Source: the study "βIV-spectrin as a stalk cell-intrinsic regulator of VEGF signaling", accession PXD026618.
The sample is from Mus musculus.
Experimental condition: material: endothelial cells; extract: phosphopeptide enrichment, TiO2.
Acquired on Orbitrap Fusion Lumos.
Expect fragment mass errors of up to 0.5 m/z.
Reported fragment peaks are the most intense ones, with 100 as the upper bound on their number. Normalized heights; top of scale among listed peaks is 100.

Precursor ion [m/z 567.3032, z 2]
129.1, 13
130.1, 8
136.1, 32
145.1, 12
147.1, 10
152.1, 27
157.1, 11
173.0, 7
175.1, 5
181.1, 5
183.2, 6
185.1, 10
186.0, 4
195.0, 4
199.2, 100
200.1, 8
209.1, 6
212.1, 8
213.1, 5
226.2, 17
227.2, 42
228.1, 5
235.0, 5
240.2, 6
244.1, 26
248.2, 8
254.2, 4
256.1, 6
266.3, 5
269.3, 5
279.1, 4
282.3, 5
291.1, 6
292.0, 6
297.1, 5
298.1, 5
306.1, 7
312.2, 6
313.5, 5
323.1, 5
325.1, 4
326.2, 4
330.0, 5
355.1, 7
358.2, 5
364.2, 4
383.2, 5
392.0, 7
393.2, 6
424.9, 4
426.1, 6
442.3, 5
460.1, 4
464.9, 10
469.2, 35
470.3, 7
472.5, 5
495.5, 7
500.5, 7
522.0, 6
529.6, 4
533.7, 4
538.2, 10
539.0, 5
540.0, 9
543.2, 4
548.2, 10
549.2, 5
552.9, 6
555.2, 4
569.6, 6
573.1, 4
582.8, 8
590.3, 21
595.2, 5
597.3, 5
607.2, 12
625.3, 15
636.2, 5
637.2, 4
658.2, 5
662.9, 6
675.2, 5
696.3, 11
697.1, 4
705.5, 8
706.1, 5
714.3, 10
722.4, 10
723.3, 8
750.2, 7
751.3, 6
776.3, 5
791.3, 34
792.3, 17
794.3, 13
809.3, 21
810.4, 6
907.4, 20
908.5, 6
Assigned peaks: a2 199.2 | b2 227.2 | y4 469.2 | y2 244.1 | y8-H3PO4 809.3 | y8 907.4 | y2-H2O 226.2 | y6-H3PO4 625.3 | y1-H2O 129.1 | y7 794.3 | y7-H3PO4 696.3 | y5-H3PO4 538.2 | y1 147.1 | y6 723.3 | y8-H3PO4 M+1 810.4 | a3 312.2 | b2-H2O 209.1 | y8 M+1 908.5 | y5 636.2 | y7-H2O 776.3 | y7-H3PO4 M+1 697.1
Matches:
#1 LILASS[Phospho]PQPK (prob. 0.95)
Chemical formula: C48H85N12O17P | Precursor error: +2.2 ppm | Share of listed intensity explained: 39% | Protein match: Protein FAM193A (Fam193a, Q8CGI1) | Position in protein: 1146-1155 | Residues whose order the peaks leave open: P7-Q8